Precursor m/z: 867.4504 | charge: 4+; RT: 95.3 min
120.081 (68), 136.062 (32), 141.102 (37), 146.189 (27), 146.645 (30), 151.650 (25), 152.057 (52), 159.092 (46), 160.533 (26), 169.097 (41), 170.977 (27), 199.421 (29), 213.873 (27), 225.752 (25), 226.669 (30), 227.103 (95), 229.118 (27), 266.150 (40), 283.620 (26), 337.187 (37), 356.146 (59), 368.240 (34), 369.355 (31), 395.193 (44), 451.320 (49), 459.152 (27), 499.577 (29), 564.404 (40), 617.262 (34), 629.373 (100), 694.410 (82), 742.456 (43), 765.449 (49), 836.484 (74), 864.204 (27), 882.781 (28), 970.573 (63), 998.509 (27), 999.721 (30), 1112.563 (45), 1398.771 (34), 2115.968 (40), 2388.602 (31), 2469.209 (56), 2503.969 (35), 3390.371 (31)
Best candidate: [TMTpro]-EFLAAM[Oxidation]EPEPAPAPAPEEWLDILGNGLLR [0.90]
Formula: C152[13C]7H245N35[15N]2O47S; Precursor error: -2.6 ppm; Matched intensity: 41%; Protein: Peptidyl-prolyl cis-trans isomerase FKBP8 (FKBP8, Q14318); Position in protein: 75-103; Organism: Homo sapiens
Fragment annotation:
120.081 68 Imm-F
136.062 32 unknown
141.102 37 unknown
146.189 27 unknown
146.645 30 unknown
151.650 25 unknown
152.057 52 unknown
159.092 46 Imm-W
160.533 26 unknown
169.097 41 unknown
170.977 27 unknown
199.421 29 unknown
213.873 27 unknown
225.752 25 unknown
226.669 30 unknown
227.103 95 unknown
229.118 27 unknown
266.150 40 internal-PAP
283.620 26 unknown
337.187 37 internal-PAPA
356.146 59 internal-EPE
368.240 34 unknown
369.355 31 unknown
395.193 44 internal-PEPA
451.320 49 unknown
459.152 27 unknown
499.577 29 unknown
564.404 40 unknown
617.262 34 unknown
629.373 100 y6
694.410 82 b3
742.456 43 y7
765.449 49 b4
836.484 74 b5
864.204 27 unknown
882.781 28 unknown
970.573 63 y9
998.509 27 unknown
999.721 30 unknown
1112.563 45 b7
1398.771 34 y12
2115.968 40 unknown
2388.602 31 unknown
2469.209 56 unknown
2503.969 35 unknown
3390.371 31 unknown

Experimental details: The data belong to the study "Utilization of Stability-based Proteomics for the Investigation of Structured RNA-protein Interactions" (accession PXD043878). The sample was obtained from Homo sapiens. LNCaP nuclear lysates treated with RNA ligands; SPROX, TPP or triple helix pulldown; iFASP digestion, TMT 16-plex labelling, offline C18 cleanup; LC-MS/MS on Orbitrap Exploris 480. The sample: strain: LNCaP; material: nuclear lysate. Cleaved with trypsin. Instrument: Orbitrap Exploris 480 (fragmentation by HCD).